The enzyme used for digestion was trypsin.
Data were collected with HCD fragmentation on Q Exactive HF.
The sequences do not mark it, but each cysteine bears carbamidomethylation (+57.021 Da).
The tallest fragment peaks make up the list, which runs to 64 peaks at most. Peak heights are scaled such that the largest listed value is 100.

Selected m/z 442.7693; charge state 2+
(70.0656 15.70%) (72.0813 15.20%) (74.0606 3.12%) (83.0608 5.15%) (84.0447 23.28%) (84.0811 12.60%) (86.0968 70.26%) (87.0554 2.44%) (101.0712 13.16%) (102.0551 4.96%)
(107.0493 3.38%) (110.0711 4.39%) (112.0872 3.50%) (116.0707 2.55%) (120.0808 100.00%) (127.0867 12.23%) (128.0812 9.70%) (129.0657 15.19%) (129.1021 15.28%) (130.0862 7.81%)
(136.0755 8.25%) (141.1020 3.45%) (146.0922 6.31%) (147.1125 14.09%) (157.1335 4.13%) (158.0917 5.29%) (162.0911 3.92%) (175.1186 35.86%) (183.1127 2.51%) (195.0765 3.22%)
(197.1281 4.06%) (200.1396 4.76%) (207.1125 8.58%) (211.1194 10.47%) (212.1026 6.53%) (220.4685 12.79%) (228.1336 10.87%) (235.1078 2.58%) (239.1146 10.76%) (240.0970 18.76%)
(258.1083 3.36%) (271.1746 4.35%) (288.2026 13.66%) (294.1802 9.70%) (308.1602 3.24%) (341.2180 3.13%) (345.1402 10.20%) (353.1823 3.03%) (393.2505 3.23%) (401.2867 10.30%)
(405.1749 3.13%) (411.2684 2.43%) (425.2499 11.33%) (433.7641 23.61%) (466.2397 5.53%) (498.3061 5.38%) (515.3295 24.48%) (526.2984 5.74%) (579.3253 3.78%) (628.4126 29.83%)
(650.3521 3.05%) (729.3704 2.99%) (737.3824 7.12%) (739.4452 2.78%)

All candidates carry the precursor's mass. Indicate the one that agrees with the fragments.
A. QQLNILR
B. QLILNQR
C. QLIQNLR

The answer is QQLNILR, option A.

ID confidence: 0.99
Fragment annotation: 175.1186 = y1; 288.2026 = y2; 401.2867 = y3; 515.3295 = y4; 628.4126 = y5; 158.0917 = y1-17; 271.1746 = y2-17; 498.3061 = y4-17; 739.4452 = y6-17; 239.1146 = b2-18; 240.0970 = b2-17; 353.1823 = b3-17; 466.2397 = b4-18; 579.3253 = b5-18; 101.0712 = a1; 433.7641 = precursor-18^2; 341.2180 = internal LNI; 84.0447 = Q-17 immonium; 86.0968 = L/I immonium; 87.0554 = N immonium; 112.0872 = R-17 immonium